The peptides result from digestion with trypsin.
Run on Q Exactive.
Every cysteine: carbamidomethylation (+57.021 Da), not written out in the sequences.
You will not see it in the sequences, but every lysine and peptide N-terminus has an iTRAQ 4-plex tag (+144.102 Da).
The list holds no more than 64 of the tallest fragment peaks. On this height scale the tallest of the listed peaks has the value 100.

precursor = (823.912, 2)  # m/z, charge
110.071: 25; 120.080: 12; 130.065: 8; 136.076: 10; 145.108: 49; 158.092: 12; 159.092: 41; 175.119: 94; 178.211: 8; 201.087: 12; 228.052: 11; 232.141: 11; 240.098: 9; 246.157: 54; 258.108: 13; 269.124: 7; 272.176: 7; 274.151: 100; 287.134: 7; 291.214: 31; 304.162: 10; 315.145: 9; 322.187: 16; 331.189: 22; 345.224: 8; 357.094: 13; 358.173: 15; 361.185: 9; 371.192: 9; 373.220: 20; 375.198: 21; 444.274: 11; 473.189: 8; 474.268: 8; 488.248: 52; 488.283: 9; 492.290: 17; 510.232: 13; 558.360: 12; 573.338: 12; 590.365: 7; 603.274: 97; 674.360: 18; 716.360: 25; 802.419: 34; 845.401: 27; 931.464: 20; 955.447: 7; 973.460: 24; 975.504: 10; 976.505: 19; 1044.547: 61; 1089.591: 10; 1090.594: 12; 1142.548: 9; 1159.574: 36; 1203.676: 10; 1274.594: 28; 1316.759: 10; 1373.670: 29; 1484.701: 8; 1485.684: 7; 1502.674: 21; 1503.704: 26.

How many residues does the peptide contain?
Number of residues: 12.

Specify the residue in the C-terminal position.
Arginine, i.e. R.

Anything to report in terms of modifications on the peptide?
No modification to report.

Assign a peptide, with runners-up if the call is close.
#1 EVDDLEQWIAER (near certain, 99%)

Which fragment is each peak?
175.12 -> y1; 304.16 -> y2; 375.20 -> y3; 488.28 -> y4; 674.36 -> y5; 802.42 -> y6; 931.46 -> y7; 1044.55 -> y8; 1159.57 -> y9; 1274.59 -> y10; 1373.67 -> y11; 274.15 -> b1; 373.22 -> b2; 488.25 -> b3; 603.27 -> b4; 716.36 -> b5; 845.40 -> b6; 973.46 -> b7; 158.09 -> y1-17; 287.13 -> y2-17; 358.17 -> y3-17; 1142.55 -> y9-17; 955.45 -> b7-18; 246.16 -> a1; 345.22 -> a2; 201.09 -> int(AE); 240.10 -> int(EQ-18); 258.11 -> int(EQ); 315.15 -> int(QW); 371.19 -> int(LEQ); 473.19 -> int(DDLE); 159.09 -> Imm-W; 145.11 -> tag ion

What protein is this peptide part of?
Spectrin beta chain, non-erythrocytic 1 (Sptbn1, Q62261), residues 1706 to 1717.

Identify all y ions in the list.
y1, y2, y3, y4, y5, y6, y7, y8, y9, y10 and y11.

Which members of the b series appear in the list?
b1, b2, b3, b4, b5, b6 and b7.